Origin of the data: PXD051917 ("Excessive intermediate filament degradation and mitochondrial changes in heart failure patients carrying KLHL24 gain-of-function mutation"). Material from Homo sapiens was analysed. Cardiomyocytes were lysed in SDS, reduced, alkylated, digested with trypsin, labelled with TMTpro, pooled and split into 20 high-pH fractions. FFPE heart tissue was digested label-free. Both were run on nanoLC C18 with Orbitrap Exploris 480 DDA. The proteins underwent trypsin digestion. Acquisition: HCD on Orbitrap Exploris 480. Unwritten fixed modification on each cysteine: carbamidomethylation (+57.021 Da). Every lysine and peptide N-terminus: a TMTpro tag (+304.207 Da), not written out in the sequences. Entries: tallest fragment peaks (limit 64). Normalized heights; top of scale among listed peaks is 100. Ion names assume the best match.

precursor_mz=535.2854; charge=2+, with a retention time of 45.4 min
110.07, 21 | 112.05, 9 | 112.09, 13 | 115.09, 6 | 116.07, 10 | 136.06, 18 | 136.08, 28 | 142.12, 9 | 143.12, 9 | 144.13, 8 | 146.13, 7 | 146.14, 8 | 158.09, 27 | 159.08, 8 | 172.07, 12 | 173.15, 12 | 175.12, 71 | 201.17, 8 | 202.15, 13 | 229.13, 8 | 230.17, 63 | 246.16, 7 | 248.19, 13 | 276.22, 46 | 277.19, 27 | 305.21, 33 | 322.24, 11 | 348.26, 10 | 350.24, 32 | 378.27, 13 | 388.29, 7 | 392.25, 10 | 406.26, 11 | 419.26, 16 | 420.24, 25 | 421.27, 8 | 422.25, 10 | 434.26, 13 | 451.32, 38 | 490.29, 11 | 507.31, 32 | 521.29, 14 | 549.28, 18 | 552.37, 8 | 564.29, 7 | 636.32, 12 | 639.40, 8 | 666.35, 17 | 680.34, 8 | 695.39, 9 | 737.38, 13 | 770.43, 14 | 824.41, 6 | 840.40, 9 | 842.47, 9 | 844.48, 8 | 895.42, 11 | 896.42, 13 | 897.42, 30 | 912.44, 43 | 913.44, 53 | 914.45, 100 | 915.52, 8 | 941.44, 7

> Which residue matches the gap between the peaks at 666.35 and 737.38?
For a gap of 71.03, the match is alanine (A), with residue mass 71.04.

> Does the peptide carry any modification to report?
None to report.

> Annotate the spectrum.
y(1)+ +R: 175.12
y(2)+ +A: 246.16
b(1)+ +T: 406.26
b(3)+ +EM: 666.35
b(4)+ +A: 737.38
b(5)+ +S: 824.41
y(1)-NH3+: 158.09
y(2)-NH3+: 229.13
a(1)+: 378.27
a(2)+: 507.31
Imm-R-NH3: 112.09
cleaved tag: 305.21

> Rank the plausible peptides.
TEMASAR - 0.95

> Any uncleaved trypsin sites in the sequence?
None were missed.

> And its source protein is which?
Ribosome biogenesis protein BOP1 (BOP1, Q14137), residues 111 to 117.